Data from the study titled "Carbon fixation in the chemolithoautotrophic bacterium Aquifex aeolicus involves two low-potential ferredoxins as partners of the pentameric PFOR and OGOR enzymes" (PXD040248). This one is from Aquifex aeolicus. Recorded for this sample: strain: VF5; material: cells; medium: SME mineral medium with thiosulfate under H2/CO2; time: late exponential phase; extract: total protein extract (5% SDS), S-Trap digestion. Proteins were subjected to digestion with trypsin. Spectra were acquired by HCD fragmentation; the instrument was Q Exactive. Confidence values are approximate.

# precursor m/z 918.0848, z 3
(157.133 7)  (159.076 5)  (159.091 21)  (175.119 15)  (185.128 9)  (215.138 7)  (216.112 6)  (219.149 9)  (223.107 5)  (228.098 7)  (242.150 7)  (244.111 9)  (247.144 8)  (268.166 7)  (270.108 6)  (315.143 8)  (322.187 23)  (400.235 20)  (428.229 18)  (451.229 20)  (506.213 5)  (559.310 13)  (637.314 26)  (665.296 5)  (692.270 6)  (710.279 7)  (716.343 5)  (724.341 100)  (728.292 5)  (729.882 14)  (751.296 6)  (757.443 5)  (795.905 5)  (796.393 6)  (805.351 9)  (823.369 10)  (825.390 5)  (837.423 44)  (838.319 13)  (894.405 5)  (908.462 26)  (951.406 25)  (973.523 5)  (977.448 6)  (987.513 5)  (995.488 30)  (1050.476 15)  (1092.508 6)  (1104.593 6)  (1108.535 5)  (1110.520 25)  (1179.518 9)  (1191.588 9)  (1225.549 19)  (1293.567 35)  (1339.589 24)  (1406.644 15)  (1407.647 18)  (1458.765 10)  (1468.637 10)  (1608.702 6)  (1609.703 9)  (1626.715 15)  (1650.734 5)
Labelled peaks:
m/z 175.119: y1 +R
m/z 322.187: y2 +F
m/z 451.229: y3 +E
m/z 637.314: y4 +W
m/z 724.341: y5 +S
m/z 837.423: y6 +I
m/z 908.462: y7 +A
m/z 995.488: y8 +S
m/z 1110.520: y9 +D
m/z 1225.549: y10 +D
m/z 1339.589: y11 +N
m/z 1468.637: y12 +E
m/z 1626.715: y14 +GT
m/z 159.076: b2 +GT
m/z 728.292: b7
m/z 1092.508: y9-18
m/z 1608.702: y14-18
m/z 228.098: b3-18
m/z 710.279: b7-18
m/z 823.369: b8-18
m/z 894.405: b9-18
m/z 1108.535: b11-18
m/z 215.138: internal-TL
m/z 159.091: imm. W
m/z 1609.703: y14-18 13C
Candidate peptides:
1. GTSYTSMIATLGTENDDSAISWEFR [0.99]
Monoisotopic mass: 2751.2334 Da
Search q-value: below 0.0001
Species: Aquifex aeolicus
Order not fixed by the main ion series: G1-T2, S3-M7, I8-L11, G12-T13
Probably co-isolated: IAGWINEVLSNMDDEK, charge 2, m/z 917.43; its peaks: b2 185.128, b3 242.150, b4 428.229, y6 751.296, y7 838.319, y8 951.406, y9 1050.476, y10 1179.518, y11 1293.567, y12 1406.644